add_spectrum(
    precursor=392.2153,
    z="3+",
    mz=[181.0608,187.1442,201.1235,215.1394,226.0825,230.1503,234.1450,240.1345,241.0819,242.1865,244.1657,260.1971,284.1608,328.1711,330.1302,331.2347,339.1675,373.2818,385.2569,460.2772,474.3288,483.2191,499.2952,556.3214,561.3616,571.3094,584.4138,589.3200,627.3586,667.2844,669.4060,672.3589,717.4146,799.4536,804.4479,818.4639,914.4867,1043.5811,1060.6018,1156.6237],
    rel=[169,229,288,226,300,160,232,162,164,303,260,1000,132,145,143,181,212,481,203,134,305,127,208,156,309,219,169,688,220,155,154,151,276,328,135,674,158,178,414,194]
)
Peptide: QDLTKEEAIK
Confidence: secure, 99%
PTMs: none; Molecular formula: C50H87N13O19; Precursor mass error: -0.0 ppm; Explained intensity: 40%; Backbone bonds with an ion: 6 of 9; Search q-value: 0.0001; Source protein: Proteasome subunit beta type-2 (PUP1, P25043); Taxon: Saccharomyces cerevisiae; Measured neutral mass: 1173.624 Da
Explained peaks: y2 = 260.1971, y3 = 331.2347, y4 = 460.2772, y5 = 589.3200, y6 = 717.4146, y7 = 818.4639, y2-H2O = 242.1865, y5-H2O = 571.3094, b2-H2O = 226.0825, b3-H2O = 339.1675, EEA internal = 330.1302

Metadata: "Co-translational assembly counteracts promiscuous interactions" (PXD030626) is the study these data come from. Source species: Saccharomyces cerevisiae. Sample conditions: material: affinity pull-down eluate. Proteolysis: trypsin. The mass spectrometer used for acquisition was Orbitrap Fusion Lumos. Fragment m/z values are singly charged equivalents where a charge could be assigned, and as recorded otherwise.